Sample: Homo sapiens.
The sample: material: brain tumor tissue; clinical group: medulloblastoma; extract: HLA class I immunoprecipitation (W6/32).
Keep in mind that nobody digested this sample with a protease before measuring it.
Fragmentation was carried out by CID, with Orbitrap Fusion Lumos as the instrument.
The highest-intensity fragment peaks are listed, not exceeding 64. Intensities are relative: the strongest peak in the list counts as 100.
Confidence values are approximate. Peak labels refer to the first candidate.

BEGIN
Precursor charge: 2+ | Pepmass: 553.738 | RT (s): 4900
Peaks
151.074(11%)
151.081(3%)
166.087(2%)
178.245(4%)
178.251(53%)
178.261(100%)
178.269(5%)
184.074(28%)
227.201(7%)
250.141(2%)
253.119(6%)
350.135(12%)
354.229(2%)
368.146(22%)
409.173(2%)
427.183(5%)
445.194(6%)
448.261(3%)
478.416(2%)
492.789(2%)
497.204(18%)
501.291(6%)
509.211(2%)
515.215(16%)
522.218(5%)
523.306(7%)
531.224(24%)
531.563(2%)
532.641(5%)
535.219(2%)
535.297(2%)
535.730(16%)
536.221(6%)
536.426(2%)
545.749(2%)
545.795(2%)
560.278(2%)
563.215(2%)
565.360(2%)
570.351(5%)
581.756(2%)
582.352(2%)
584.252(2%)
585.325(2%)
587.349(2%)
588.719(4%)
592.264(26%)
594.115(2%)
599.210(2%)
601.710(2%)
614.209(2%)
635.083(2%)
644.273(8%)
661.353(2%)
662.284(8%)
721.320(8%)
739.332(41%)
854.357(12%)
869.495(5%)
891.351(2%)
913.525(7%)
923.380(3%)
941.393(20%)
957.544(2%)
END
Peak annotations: 166.09 = y1+ +F, 253.12 = y2+ +S, 368.15 = y3+ +D, 515.22 = y4+ +F, 662.28 = y5+ +F, 445.19 = b4+, 592.26 = b5+ +F, 739.33 = b6+ +F, 854.36 = b7+ +D, 941.39 = b8+ +S, 350.14 = y3-H2O+, 497.20 = y4-H2O+, 644.27 = y5-H2O+, 427.18 = b4-H2O+, 721.32 = b6-H2O+, 923.38 = b8-H2O+
Candidate peptides:
1. EVSEFFDSF: 0.99
Modified residues: none
Calculated monoisotopic mass: 1105.4604 Da
Share of listed intensity explained: 37%
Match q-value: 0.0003
Taxon: Homo sapiens
Measured neutral mass: 1105.461 Da
Order not shown by the fragments: E1-E4